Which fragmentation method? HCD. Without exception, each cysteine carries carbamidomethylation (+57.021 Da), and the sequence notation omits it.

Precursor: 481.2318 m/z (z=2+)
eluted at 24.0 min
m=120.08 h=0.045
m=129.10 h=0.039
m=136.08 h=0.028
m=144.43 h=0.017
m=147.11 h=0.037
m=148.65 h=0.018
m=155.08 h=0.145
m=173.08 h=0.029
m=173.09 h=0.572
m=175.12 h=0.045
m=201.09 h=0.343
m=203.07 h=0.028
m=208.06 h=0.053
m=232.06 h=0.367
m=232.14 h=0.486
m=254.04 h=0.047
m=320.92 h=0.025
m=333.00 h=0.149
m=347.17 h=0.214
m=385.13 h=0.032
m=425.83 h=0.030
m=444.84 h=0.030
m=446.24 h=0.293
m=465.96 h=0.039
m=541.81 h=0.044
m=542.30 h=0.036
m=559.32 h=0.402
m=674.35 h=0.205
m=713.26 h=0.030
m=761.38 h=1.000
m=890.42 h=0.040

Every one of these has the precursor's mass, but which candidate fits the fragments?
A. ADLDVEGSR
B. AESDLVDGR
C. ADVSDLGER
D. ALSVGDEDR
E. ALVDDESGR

B, AESDLVDGR.

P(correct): 99%
Ion assignments: [(761.38, "y7"), (173.09, "a2"), (232.14, "y2"), (559.32, "y5"), (201.09, "b2"), (446.24, "y4"), (347.17, "y3"), (674.35, "y6"), (175.12, "y1"), (890.42, "y8"), (385.13, "b4-H2O"), (203.07, "int. SD")]